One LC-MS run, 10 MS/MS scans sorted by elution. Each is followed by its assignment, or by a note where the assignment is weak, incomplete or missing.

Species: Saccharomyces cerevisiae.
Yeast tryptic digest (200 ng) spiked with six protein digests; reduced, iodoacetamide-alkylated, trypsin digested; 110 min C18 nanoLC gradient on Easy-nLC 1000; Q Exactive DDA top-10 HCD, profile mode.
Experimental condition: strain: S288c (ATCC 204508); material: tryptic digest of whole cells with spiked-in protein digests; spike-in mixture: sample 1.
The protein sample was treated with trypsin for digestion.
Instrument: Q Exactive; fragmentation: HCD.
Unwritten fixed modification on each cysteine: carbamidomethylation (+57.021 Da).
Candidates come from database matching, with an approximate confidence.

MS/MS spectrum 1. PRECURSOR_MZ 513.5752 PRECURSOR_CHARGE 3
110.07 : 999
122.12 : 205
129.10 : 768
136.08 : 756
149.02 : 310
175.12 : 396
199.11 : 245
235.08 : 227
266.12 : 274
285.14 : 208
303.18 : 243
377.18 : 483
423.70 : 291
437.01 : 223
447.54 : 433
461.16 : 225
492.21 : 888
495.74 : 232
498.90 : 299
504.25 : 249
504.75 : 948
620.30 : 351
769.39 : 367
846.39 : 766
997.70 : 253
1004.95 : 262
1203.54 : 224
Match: TPHQTQPEKDSDR
Estimated probability: 99%
Could also be: n/a
Mods: none | Elemental formula: C62H99N21O25 | Error: -5.4 ppm | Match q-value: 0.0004 | Protein: Probable GTPase-activating protein GYL1 (GYL1, Q04322)
Identified fragments:
110.07 : 999 (imm(H))
122.12 : 205 (unknown)
129.10 : 768 (unknown)
136.08 : 756 (unknown)
149.02 : 310 (unknown)
175.12 : 396 (y1)
199.11 : 245 (b2)
235.08 : 227 (unknown)
266.12 : 274 (int. HQ)
285.14 : 208 (unknown)
303.18 : 243 (unknown)
377.18 : 483 (y3)
423.70 : 291 (y7++)
437.01 : 223 (unknown)
447.54 : 433 (y11+++)
461.16 : 225 (unknown)
492.21 : 888 (y4)
495.74 : 232 (unknown)
498.90 : 299 (unknown)
504.25 : 249 (unknown)
504.75 : 948 (unknown)
620.30 : 351 (y5)
769.39 : 367 (unknown)
846.39 : 766 (y7)
997.70 : 253 (unknown)
1004.95 : 262 (unknown)
1203.54 : 224 (y10)

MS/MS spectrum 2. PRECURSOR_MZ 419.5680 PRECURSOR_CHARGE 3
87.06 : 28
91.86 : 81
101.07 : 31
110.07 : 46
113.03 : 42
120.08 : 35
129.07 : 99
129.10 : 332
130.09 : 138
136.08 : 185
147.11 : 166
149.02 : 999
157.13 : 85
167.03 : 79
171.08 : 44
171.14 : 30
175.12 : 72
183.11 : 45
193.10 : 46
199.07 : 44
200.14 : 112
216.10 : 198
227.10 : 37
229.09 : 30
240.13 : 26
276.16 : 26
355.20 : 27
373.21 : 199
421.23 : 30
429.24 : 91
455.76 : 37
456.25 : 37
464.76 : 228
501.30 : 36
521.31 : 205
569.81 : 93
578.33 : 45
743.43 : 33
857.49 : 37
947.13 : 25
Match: TNLANNKKPEK
Estimated probability: 99%
Could also be: n/a
Mods: none | Elemental formula: C53H93N17O18 | Error: -5.0 ppm | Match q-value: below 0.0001 | Protein: Protein GVP36 (GVP36, P40531)
Identified fragments:
87.06 : 28 (imm(N))
91.86 : 81 (unknown)
101.07 : 31 (unknown)
110.07 : 46 (unknown)
113.03 : 42 (unknown)
120.08 : 35 (unknown)
129.07 : 99 (unknown)
129.10 : 332 (y1-H2O)
130.09 : 138 (y1-NH3)
136.08 : 185 (unknown)
147.11 : 166 (y1)
149.02 : 999 (unknown)
157.13 : 85 (unknown)
167.03 : 79 (unknown)
171.08 : 44 (unknown)
171.14 : 30 (unknown)
175.12 : 72 (unknown)
183.11 : 45 (unknown)
193.10 : 46 (unknown)
199.07 : 44 (b2-NH3)
200.14 : 112 (unknown)
216.10 : 198 (b2)
227.10 : 37 (unknown)
229.09 : 30 (unknown)
240.13 : 26 (unknown)
276.16 : 26 (y2)
355.20 : 27 (y3-H2O)
373.21 : 199 (y3)
421.23 : 30 (unknown)
429.24 : 91 (y7++)
455.76 : 37 (y8-H2O++)
456.25 : 37 (y8-NH3++)
464.76 : 228 (y8++)
501.30 : 36 (y4)
521.31 : 205 (y9++)
569.81 : 93 (y10-NH3++)
578.33 : 45 (y10++)
743.43 : 33 (y6)
857.49 : 37 (y7)
947.13 : 25 (unknown)

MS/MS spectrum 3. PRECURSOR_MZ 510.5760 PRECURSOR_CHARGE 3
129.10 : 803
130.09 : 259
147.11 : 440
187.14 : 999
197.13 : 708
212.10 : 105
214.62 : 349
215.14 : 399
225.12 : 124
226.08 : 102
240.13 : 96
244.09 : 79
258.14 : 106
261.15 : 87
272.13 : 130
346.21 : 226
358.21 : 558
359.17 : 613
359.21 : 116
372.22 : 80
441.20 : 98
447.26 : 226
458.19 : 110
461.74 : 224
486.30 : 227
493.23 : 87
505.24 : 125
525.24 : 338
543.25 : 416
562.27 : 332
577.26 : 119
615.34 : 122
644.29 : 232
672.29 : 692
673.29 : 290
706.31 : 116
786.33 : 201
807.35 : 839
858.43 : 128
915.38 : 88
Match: RDSPSENEEKPNK
Estimated probability: 99%
Could also be: n/a
Mods: none | Elemental formula: C61H100N20O26 | Error: -3.7 ppm | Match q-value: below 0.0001 | Protein: THO complex subunit 2 (THO2, P53552)
Identified fragments:
129.10 : 803 (y1-H2O)
130.09 : 259 (y1-NH3)
147.11 : 440 (y1)
187.14 : 999 (unknown)
197.13 : 708 (unknown)
212.10 : 105 (unknown)
214.62 : 349 (unknown)
215.14 : 399 (unknown)
225.12 : 124 (unknown)
226.08 : 102 (unknown)
240.13 : 96 (unknown)
244.09 : 79 (unknown)
258.14 : 106 (unknown)
261.15 : 87 (y2)
272.13 : 130 (b2)
346.21 : 226 (unknown)
358.21 : 558 (y3)
359.17 : 613 (b3)
359.21 : 116 (unknown)
372.22 : 80 (unknown)
441.20 : 98 (unknown)
447.26 : 226 (unknown)
458.19 : 110 (b8++)
461.74 : 224 (unknown)
486.30 : 227 (y4)
493.23 : 87 (unknown)
505.24 : 125 (unknown)
525.24 : 338 (b5-H2O)
543.25 : 416 (b5)
562.27 : 332 (unknown)
577.26 : 119 (unknown)
615.34 : 122 (y5)
644.29 : 232 (a6)
672.29 : 692 (b6)
673.29 : 290 (unknown)
706.31 : 116 (unknown)
786.33 : 201 (b7)
807.35 : 839 (unknown)
858.43 : 128 (y7)
915.38 : 88 (b8)

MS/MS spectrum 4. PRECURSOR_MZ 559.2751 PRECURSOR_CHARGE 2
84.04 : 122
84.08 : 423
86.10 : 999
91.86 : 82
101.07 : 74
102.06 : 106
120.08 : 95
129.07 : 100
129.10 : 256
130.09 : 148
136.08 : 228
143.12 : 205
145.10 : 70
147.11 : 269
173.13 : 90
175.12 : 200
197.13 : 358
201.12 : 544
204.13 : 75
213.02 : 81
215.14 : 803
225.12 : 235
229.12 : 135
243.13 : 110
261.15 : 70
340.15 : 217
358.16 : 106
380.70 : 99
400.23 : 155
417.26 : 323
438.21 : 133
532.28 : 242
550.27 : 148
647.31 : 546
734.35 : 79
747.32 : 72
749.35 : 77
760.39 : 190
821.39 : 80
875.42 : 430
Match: EIDIDDGRGK
Estimated probability: 99%
Could also be: n/a
Mods: none | Elemental formula: C45H76N14O19 | Error: -4.9 ppm | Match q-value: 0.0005 | Protein: [NU+] prion formation protein 1 (NEW1, Q08972)
Identified fragments:
84.04 : 122 (imm(E-H2O))
84.08 : 423 (imm(K-NH3))
86.10 : 999 (imm(L/I))
91.86 : 82 (unknown)
101.07 : 74 (unknown)
102.06 : 106 (a1)
120.08 : 95 (unknown)
129.07 : 100 (unknown)
129.10 : 256 (y1-H2O)
130.09 : 148 (y1-NH3)
136.08 : 228 (unknown)
143.12 : 205 (unknown)
145.10 : 70 (unknown)
147.11 : 269 (y1)
173.13 : 90 (unknown)
175.12 : 200 (unknown)
197.13 : 358 (unknown)
201.12 : 544 (int. ID-CO)
204.13 : 75 (y2)
213.02 : 81 (unknown)
215.14 : 803 (a2)
225.12 : 235 (b2-H2O)
229.12 : 135 (int. ID)
243.13 : 110 (b2)
261.15 : 70 (unknown)
340.15 : 217 (b3-H2O)
358.16 : 106 (b3)
380.70 : 99 (y7++)
400.23 : 155 (y4-NH3)
417.26 : 323 (y4)
438.21 : 133 (y8++)
532.28 : 242 (y5)
550.27 : 148 (precursor-H2O++)
647.31 : 546 (y6)
734.35 : 79 (unknown)
747.32 : 72 (unknown)
749.35 : 77 (unknown)
760.39 : 190 (y7)
821.39 : 80 (unknown)
875.42 : 430 (y8)

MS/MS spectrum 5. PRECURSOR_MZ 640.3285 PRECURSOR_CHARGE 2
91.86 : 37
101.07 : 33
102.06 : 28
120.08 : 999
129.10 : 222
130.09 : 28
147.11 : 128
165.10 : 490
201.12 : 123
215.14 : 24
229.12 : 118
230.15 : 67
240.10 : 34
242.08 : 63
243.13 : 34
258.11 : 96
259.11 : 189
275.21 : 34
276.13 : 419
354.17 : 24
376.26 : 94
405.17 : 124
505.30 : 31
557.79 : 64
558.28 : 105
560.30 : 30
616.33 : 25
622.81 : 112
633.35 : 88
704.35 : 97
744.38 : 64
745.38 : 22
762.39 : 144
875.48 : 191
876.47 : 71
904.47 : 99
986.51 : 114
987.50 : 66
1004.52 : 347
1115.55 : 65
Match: FQELEQETKK
Estimated probability: 99%
Could also be: n/a
Mods: none | Elemental formula: C56H90N14O20 | Error: -2.4 ppm | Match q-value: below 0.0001 | Protein: Reduced viability upon starvation protein 167 (RVS167, P39743)
Identified fragments:
91.86 : 37 (unknown)
101.07 : 33 (imm(Q))
102.06 : 28 (imm(E))
120.08 : 999 (imm(F))
129.10 : 222 (y1-H2O)
130.09 : 28 (y1-NH3)
147.11 : 128 (y1)
165.10 : 490 (unknown)
201.12 : 123 (unknown)
215.14 : 24 (int. EL-CO)
229.12 : 118 (unknown)
230.15 : 67 (int. TK)
240.10 : 34 (int. QE-H2O)
242.08 : 63 (unknown)
243.13 : 34 (int. EL)
258.11 : 96 (int. QE)
259.11 : 189 (b2-NH3)
275.21 : 34 (y2)
276.13 : 419 (b2)
354.17 : 24 (unknown)
376.26 : 94 (y3)
405.17 : 124 (b3)
505.30 : 31 (y4)
557.79 : 64 (y9-H2O++)
558.28 : 105 (unknown)
560.30 : 30 (unknown)
616.33 : 25 (y5-NH3)
622.81 : 112 (unknown)
633.35 : 88 (y5)
704.35 : 97 (unknown)
744.38 : 64 (y6-H2O)
745.38 : 22 (y6-NH3)
762.39 : 144 (y6)
875.48 : 191 (y7)
876.47 : 71 (unknown)
904.47 : 99 (unknown)
986.51 : 114 (y8-H2O)
987.50 : 66 (y8-NH3)
1004.52 : 347 (y8)
1115.55 : 65 (b9-H2O)

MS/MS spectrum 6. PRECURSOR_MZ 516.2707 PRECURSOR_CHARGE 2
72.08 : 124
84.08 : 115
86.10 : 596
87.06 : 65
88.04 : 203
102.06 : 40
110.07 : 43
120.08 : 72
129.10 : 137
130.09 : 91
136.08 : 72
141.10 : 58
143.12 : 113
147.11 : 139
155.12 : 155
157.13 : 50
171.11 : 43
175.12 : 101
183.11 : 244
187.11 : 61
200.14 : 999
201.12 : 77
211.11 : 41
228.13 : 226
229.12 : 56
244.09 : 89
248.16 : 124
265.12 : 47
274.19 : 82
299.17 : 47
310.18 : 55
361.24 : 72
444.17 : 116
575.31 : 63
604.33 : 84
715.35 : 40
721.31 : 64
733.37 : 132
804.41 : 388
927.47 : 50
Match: NLAENEITK
Estimated probability: 99%
Could also be: n/a
Mods: none | Elemental formula: C43H74N12O17 | Error: -2.6 ppm | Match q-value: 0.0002 | Protein: Protein GLC8 (GLC8, P41818)
Identified fragments:
72.08 : 124 (unknown)
84.08 : 115 (imm(K-NH3))
86.10 : 596 (imm(L/I))
87.06 : 65 (a1)
88.04 : 203 (unknown)
102.06 : 40 (imm(E))
110.07 : 43 (unknown)
120.08 : 72 (unknown)
129.10 : 137 (y1-H2O)
130.09 : 91 (y1-NH3)
136.08 : 72 (unknown)
141.10 : 58 (unknown)
143.12 : 113 (unknown)
147.11 : 139 (y1)
155.12 : 155 (unknown)
157.13 : 50 (unknown)
171.11 : 43 (unknown)
175.12 : 101 (unknown)
183.11 : 244 (unknown)
187.11 : 61 (unknown)
200.14 : 999 (a2)
201.12 : 77 (unknown)
211.11 : 41 (b2-NH3)
228.13 : 226 (b2)
229.12 : 56 (unknown)
244.09 : 89 (int. EN)
248.16 : 124 (y2)
265.12 : 47 (unknown)
274.19 : 82 (unknown)
299.17 : 47 (b3)
310.18 : 55 (unknown)
361.24 : 72 (y3)
444.17 : 116 (int. AENE)
575.31 : 63 (unknown)
604.33 : 84 (y5)
715.35 : 40 (y6-H2O)
721.31 : 64 (unknown)
733.37 : 132 (y6)
804.41 : 388 (y7)
927.47 : 50 (unknown)

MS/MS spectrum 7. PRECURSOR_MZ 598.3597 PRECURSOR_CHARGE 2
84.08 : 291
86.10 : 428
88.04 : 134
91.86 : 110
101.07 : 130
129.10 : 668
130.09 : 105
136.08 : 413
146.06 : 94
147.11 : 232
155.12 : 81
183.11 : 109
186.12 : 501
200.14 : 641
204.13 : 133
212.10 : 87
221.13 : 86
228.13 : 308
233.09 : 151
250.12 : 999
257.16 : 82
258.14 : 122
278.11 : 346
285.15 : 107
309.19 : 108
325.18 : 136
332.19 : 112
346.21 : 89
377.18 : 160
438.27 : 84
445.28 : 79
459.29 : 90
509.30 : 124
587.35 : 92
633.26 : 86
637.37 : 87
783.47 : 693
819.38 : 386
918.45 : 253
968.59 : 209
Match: NLGKPVQLAQK
Estimated probability: 99%
Could also be: n/a
Mods: none | Elemental formula: C53H94N16O15 | Error: -3.0 ppm | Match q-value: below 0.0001 | Protein: Imidazole glycerol phosphate synthase hisHF (HIS7, P33734)
Identified fragments:
84.08 : 291 (imm(K-NH3))
86.10 : 428 (imm(L/I))
88.04 : 134 (unknown)
91.86 : 110 (unknown)
101.07 : 130 (imm(Q))
129.10 : 668 (y1-H2O)
130.09 : 105 (y1-NH3)
136.08 : 413 (unknown)
146.06 : 94 (unknown)
147.11 : 232 (y1)
155.12 : 81 (unknown)
183.11 : 109 (unknown)
186.12 : 501 (unknown)
200.14 : 641 (a2)
204.13 : 133 (unknown)
212.10 : 87 (unknown)
221.13 : 86 (unknown)
228.13 : 308 (b2)
233.09 : 151 (unknown)
250.12 : 999 (unknown)
257.16 : 82 (a3)
258.14 : 122 (y2-NH3)
278.11 : 346 (unknown)
285.15 : 107 (b3)
309.19 : 108 (unknown)
325.18 : 136 (int. PVQ)
332.19 : 112 (unknown)
346.21 : 89 (y3)
377.18 : 160 (unknown)
438.27 : 84 (int. PVQL)
445.28 : 79 (unknown)
459.29 : 90 (y4)
509.30 : 124 (int. PVQLA)
587.35 : 92 (y5)
633.26 : 86 (unknown)
637.37 : 87 (int. PVQLAQ)
783.47 : 693 (y7)
819.38 : 386 (unknown)
918.45 : 253 (unknown)
968.59 : 209 (y9)

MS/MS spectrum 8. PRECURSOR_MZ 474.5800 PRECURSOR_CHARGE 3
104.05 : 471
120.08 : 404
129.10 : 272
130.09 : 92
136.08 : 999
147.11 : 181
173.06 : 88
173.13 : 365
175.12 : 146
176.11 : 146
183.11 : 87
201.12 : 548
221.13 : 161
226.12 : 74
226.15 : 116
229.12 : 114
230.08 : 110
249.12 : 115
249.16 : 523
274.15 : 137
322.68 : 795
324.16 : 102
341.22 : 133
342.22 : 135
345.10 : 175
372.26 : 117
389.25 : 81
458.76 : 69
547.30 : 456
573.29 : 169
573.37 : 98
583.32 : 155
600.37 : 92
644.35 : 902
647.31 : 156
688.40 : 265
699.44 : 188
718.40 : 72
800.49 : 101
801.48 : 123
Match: YIGGDDIDALNKK
Estimated probability: 99%
Could also be: n/a
Mods: none | Elemental formula: C62H100N16O22 | Error: -1.2 ppm | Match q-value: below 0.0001 | Protein: COPII coat assembly protein SEC16 (SEC16, P48415)
Identified fragments:
104.05 : 471 (unknown)
120.08 : 404 (unknown)
129.10 : 272 (y1-H2O)
130.09 : 92 (y1-NH3)
136.08 : 999 (imm(Y))
147.11 : 181 (y1)
173.06 : 88 (unknown)
173.13 : 365 (unknown)
175.12 : 146 (unknown)
176.11 : 146 (unknown)
183.11 : 87 (unknown)
201.12 : 548 (unknown)
221.13 : 161 (unknown)
226.12 : 74 (unknown)
226.15 : 116 (unknown)
229.12 : 114 (unknown)
230.08 : 110 (int. GGD)
249.12 : 115 (unknown)
249.16 : 523 (a2)
274.15 : 137 (unknown)
322.68 : 795 (unknown)
324.16 : 102 (unknown)
341.22 : 133 (unknown)
342.22 : 135 (unknown)
345.10 : 175 (int. GGDD)
372.26 : 117 (unknown)
389.25 : 81 (y3)
458.76 : 69 (y8++)
547.30 : 456 (unknown)
573.29 : 169 (y11++)
573.37 : 98 (y5)
583.32 : 155 (unknown)
600.37 : 92 (unknown)
644.35 : 902 (unknown)
647.31 : 156 (unknown)
688.40 : 265 (y6)
699.44 : 188 (unknown)
718.40 : 72 (unknown)
800.49 : 101 (unknown)
801.48 : 123 (y7)

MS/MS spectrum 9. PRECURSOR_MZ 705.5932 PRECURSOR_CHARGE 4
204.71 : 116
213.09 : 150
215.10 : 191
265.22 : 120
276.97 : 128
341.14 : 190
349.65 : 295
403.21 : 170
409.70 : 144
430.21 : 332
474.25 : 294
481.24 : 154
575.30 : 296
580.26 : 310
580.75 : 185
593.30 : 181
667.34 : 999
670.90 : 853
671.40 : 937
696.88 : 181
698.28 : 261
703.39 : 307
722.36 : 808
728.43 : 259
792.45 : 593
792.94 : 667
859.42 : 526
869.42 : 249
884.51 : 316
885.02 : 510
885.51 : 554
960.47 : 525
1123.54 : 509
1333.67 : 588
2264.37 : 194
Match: VDPDQYGHYALNLPIYTHFTAPMR
Estimated probability: 90%
Could also be: n/a
Mods: none | Elemental formula: C130H187N33O36S | Error: -3.6 ppm | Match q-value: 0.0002 | Protein: Protein SSD1 (SSD1, P24276)
Identified fragments:
204.71 : 116 (unknown)
213.09 : 150 (int. DP)
215.10 : 191 (b2)
265.22 : 120 (unknown)
276.97 : 128 (unknown)
341.14 : 190 (int. PDQ)
349.65 : 295 (unknown)
403.21 : 170 (y3)
409.70 : 144 (unknown)
430.21 : 332 (y7++)
474.25 : 294 (y4)
481.24 : 154 (unknown)
575.30 : 296 (y5)
580.26 : 310 (unknown)
580.75 : 185 (unknown)
593.30 : 181 (unknown)
667.34 : 999 (y11++)
670.90 : 853 (unknown)
671.40 : 937 (unknown)
696.88 : 181 (unknown)
698.28 : 261 (int. PDQYGH)
703.39 : 307 (unknown)
722.36 : 808 (y6)
728.43 : 259 (unknown)
792.45 : 593 (unknown)
792.94 : 667 (unknown)
859.42 : 526 (y7)
869.42 : 249 (unknown)
884.51 : 316 (unknown)
885.02 : 510 (unknown)
885.51 : 554 (unknown)
960.47 : 525 (y8)
1123.54 : 509 (y9)
1333.67 : 588 (y11)
2264.37 : 194 (unknown)

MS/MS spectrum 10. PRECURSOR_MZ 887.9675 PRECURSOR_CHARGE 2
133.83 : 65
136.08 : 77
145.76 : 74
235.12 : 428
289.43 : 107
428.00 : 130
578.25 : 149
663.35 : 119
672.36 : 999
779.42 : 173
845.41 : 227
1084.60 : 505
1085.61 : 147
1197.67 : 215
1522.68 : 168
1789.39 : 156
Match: DDLPHIAILDPITGER
Estimated probability: 60%
Could also be: n/a
Identified fragments:
133.83 : 65 (unknown)
136.08 : 77 (unknown)
145.76 : 74 (unknown)
235.12 : 428 (int. PH)
289.43 : 107 (unknown)
428.00 : 130 (unknown)
578.25 : 149 (b5)
663.35 : 119 (unknown)
672.36 : 999 (y6)
779.42 : 173 (unknown)
845.41 : 227 (unknown)
1084.60 : 505 (y10)
1085.61 : 147 (unknown)
1197.67 : 215 (y11)
1522.68 : 168 (unknown)
1789.39 : 156 (unknown)